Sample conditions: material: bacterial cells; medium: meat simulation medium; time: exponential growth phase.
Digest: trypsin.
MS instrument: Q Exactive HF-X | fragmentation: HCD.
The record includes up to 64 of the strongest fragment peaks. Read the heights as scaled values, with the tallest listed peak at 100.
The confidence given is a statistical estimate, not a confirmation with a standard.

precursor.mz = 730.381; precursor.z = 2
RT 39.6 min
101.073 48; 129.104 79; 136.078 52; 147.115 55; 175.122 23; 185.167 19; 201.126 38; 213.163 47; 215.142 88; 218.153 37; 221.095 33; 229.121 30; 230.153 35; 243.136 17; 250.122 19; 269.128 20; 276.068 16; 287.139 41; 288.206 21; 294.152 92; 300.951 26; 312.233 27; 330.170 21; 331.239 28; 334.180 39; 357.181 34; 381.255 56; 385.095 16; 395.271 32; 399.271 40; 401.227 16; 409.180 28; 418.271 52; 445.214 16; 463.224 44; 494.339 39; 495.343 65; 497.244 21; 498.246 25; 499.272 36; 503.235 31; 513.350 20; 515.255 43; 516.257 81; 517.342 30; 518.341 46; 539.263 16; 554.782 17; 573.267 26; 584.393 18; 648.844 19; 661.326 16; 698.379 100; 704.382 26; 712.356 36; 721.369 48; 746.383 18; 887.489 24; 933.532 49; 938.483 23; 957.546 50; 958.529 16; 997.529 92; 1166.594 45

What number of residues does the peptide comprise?
12 residues long.

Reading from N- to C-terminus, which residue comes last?
K, lysine.

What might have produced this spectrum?
YGIEPHQIIDM[Oxidation]K [fairly high]

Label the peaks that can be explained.
ion	m/z
prec-CH4SO++	698.379
y8	997.529
y2	294.152
y1-H2O	129.104
y1	147.115
immonium Y	136.078
y8-CH4SO	933.532
immonium Q	101.073
prec-H2O++	721.369
b10	1166.594
b4	463.224
b3	334.180
y8++	499.272
y2-CH4SO	230.153
b2	221.095
y3	409.180
internal PHQIID	704.382
b8	938.483
y11++	648.844
y6-NH3	746.383
y9-H2O++	554.782
b4-H2O	445.214

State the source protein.
DNA polymerase I (polA, A0AAW9K2K1, Carnobacterium maltaromaticum), residues 175 to 186.